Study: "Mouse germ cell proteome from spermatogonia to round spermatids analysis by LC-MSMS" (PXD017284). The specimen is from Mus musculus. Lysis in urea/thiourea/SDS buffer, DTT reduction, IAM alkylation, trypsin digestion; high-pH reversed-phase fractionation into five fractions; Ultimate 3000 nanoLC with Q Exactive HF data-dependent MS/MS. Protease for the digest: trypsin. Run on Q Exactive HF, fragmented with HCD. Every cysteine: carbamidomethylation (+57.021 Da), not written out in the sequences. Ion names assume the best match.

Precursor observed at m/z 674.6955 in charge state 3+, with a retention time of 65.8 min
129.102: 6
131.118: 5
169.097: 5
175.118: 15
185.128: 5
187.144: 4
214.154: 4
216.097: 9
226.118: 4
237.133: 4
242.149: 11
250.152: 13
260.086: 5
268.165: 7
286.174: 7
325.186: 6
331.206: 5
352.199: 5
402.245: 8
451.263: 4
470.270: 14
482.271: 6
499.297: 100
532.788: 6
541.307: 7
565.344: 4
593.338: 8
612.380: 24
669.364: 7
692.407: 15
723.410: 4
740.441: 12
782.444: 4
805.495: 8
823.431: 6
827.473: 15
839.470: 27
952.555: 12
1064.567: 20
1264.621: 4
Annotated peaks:
* 169.097 = internal PA
* 175.118 = y(1)
* 214.154 = a(2)
* 216.097 = internal SQ
* 226.118 = internal PAG
* 237.133 = internal HV
* 242.149 = b(2)
* 250.152 = y(5)++
* 260.086 = internal SGD
* 325.186 = b(3)-H2O
* 331.206 = y(3)
* 352.199 = internal TLH
* 402.245 = y(4)
* 451.263 = internal TLHV
* 482.271 = y(5)-NH3
* 499.297 = y(5)
* 532.788 = b(10)++
* 565.344 = a(5)
* 593.338 = b(5)
* 612.380 = y(6)
* 692.407 = b(6)
* 723.410 = y(7)-NH3
* 740.441 = y(7)
* 805.495 = b(7)
* 827.473 = y(8)
* 1064.567 = b(10)
* 1264.621 = b(12)-H2O
Peptide candidates:
  IQTLHVLSGDMSQLPAGVR (0.99)
Formula: C87H148N26O27S
Calculated mass: 2021.0728 Da
Precursor mass error: -4.0 ppm
Bonds covered: 12 of 18
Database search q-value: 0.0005
Source protein: Phosphoenolpyruvate carboxykinase [GTP], mitochondrial (Pck2, Q8BH04)
Taxon: Mus musculus
Neutral mass: 2021.065 Da
Peptide ends: one end was not made by the enzyme
Order taken from the database: I1-Q2, T3-H5, S8-D10, G17-V18